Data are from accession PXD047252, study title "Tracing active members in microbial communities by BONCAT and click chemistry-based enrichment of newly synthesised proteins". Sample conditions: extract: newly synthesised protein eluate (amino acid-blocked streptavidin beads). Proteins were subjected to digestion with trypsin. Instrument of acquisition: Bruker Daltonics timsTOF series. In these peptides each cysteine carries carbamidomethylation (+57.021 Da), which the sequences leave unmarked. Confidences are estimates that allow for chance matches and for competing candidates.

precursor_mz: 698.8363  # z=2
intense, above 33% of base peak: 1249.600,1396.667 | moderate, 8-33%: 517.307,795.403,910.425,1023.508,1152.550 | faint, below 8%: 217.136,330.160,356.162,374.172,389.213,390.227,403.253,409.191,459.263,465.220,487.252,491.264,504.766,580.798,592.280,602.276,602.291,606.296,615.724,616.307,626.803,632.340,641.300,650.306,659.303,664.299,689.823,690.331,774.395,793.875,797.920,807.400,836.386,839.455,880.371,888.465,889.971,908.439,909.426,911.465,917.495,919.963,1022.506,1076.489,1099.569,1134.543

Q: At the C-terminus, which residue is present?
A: Arginine (R).

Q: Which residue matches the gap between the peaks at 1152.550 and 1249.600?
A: For a gap of 97.050, the match is proline (P), with residue mass 97.053.

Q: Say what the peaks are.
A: y3 +VDR at 389.21, y4 +K at 517.31, y5 +D at 632.34, y6 +Y at 795.40, y7 +D at 910.43, y8 +I at 1023.51, y9 +E at 1152.55, y10 +P at 1249.60, b3 +FPE at 374.17, b4 +I at 487.25, b5 +D at 602.28, b7 +YD at 880.37, y9-H2O at 1134.54, y10-H2O²⁺ at 616.31, b3-H2O at 356.16, a2 at 217.14, a4 at 459.26, precursor-NH3²⁺ at 690.33, precursor at 1396.67

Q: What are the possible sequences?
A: FPEIDYDKVDR - 0.99

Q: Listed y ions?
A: y3, y4, y5, y6, y7, y8, y9 and y10.

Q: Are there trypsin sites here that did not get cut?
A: After K8; 1 in total.

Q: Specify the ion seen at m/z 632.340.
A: The peak at m/z 632.340 comes from y5, that is, the last 5 residues (DKVDR), charge 1+.

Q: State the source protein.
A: Large ribosomal subunit protein uL5 (rplE, P62401, Escherichia coli), residues 138 to 148.